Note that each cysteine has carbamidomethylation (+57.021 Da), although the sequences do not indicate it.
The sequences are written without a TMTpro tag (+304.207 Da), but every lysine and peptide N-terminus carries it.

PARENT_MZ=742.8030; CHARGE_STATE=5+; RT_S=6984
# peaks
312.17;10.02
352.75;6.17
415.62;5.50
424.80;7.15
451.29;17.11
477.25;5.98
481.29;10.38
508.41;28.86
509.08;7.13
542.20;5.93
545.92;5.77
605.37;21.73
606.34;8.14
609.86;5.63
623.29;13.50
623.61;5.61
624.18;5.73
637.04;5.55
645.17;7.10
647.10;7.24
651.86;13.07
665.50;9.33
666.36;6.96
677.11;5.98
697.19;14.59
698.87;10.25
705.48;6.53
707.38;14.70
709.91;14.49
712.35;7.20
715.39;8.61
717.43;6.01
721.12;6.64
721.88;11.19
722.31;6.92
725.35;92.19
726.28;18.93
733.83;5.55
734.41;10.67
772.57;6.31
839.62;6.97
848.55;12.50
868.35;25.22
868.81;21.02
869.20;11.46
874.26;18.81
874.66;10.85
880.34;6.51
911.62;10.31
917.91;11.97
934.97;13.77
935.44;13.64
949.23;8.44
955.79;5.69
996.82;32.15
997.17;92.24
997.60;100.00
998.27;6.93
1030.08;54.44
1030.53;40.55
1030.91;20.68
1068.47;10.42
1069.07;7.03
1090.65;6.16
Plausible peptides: {"TIESILEPVAQQISHLVIMHEEGEVDGK": "strong, 90%"}
Modified residues: only the fixed ones; Calculated mass: 3708.9894 Da; Error: -2.9 ppm; Share of listed intensity explained: 35%; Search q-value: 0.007; From protein: Vinculin (VCL, P18206); Neutral mass: 3708.979 Da; Stretches of unproven order: T1-I5, L6-E7, P8-S14, H15-E22, G23-E24
Annotation:
* 312.17 = y(3)++
* 451.29 = y(1)
* 508.41 = y(2)
* 605.37 = y(3)-H2O
* 606.34 = y(3)-H2O isotope
* 623.29 = y(3)
* 705.48 = y(4)-NH3
* 707.38 = a(4)
* 717.43 = b(4)-H2O
* 722.31 = y(4)
* 848.55 = b(5)
* 874.26 = y(21)+++
* 934.97 = b(22)+++
* 949.23 = y(14)++
* 997.17 = b(24)+++
* 1030.08 = b(25)+++
* 1068.47 = b(26)+++
* 1090.65 = b(7)

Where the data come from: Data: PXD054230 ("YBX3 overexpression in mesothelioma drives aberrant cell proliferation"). The sample originates from Homo sapiens. OOPS (AGPC phase partition) interfaces and inputs solubilised in RapiGest, reduced, alkylated, trypsin digested, TMTpro labelled, high-pH reverse-phase fractionated; nano-LC C18 on Orbitrap Eclipse, DDA with TMT MS2/MS3. The sample: material: cultured cells; mixed conditions: mesothelioma patient-derived cell lines 7T, 8T, 13T and healthy primary control cells. The protein sample was treated with trypsin for digestion. Fragmentation type: CID. Expect fragment mass errors of up to 0.5 m/z.